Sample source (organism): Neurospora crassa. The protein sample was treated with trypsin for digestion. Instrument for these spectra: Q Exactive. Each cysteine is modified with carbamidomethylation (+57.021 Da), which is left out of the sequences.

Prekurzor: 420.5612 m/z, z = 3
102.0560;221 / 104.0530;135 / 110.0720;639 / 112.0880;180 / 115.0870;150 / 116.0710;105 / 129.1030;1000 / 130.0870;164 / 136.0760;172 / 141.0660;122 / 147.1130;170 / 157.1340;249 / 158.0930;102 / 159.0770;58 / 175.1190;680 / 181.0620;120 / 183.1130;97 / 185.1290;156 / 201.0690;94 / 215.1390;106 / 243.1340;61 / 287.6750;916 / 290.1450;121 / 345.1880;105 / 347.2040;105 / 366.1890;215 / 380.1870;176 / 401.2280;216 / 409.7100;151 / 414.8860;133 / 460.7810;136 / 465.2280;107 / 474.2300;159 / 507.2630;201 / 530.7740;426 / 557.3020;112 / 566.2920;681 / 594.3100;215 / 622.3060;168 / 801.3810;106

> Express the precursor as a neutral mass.
1258.662 Da, from (m/z − 1.00728) × 3.

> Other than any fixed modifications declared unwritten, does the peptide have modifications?
None.

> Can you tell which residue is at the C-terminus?
The residue is arginine (R).

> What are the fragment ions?
287.6750 is y(5)++, 566.2920 is y(10)++, 175.1190 is y(1), 530.7740 is y(9)++, 157.1340 is int(AL-CO), 102.0560 is E immonium, 401.2280 is y(3)-NH3, 112.0880 is R-NH3 immonium, 474.2300 is y(8)++, 185.1290 is int(AL), 409.7100 is y(7)++, 414.8860 is p-NH3+++, 465.2280 is b(9)++, 215.1390 is int(LE-CO), 801.3810 is y(7)-NH3, 345.1880 is y(6)++, 158.0930 is y(1)-NH3, 183.1130 is b(2)-NH3, 243.1340 is int(LE)

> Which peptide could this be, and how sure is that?
KALEEDGVSRR (prob. 99%)